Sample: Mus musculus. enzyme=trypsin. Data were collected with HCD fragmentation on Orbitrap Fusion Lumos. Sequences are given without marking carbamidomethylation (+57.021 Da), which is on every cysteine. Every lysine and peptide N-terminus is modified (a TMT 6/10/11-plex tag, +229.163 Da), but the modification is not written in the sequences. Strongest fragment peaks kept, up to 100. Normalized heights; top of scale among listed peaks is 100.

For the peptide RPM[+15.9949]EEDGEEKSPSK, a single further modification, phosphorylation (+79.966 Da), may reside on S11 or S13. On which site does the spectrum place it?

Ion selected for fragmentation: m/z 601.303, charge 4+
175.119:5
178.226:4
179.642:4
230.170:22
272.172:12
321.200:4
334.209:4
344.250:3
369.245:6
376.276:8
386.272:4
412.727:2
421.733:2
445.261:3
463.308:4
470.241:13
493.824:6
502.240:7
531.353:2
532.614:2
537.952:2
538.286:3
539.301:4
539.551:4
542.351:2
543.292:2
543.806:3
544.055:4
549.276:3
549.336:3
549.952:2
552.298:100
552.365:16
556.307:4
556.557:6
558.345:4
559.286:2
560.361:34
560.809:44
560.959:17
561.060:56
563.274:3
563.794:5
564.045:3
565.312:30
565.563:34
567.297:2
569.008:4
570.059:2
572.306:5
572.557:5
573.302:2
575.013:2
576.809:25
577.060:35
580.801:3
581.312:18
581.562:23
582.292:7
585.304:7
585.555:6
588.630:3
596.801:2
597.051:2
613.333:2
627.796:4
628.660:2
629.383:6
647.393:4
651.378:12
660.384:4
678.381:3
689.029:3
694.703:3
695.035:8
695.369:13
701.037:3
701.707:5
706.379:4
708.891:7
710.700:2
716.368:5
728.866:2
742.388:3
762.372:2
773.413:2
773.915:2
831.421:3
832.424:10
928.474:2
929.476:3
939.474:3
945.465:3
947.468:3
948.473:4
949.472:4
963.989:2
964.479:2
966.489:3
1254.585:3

A modification at S11 accounts for y2 at 463.308 and y3 at 560.361, whereas one at S13 does not. The peptide is RPM[+15.9949]EEDGEEKS[+79.9663]PSK; the site is S11.

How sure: confident
Fragment matches:
230.170: tag ion
272.172: y3-17(2+)
376.276: y1
386.272: b1
463.308: y2
493.824: y5-98(2+)
502.240: b6(2+)
542.351: y3-18
558.345: y6-98(2+)
559.286: b10(3+)
560.361: y3
576.809: p-98(4+)
577.060: p-98(4+) M+1
585.304: p-64(4+)
585.555: p-64(4+) M+1
596.801: p-18(4+)
597.051: p-17(4+)
613.333: b3-17
629.383: y4-98
651.378: y8-98(2+)
708.891: y9-98(2+)
773.413: y10-98(2+)
773.915: y10-98(2+) M+1
939.474: b6-64
1254.585: b9-64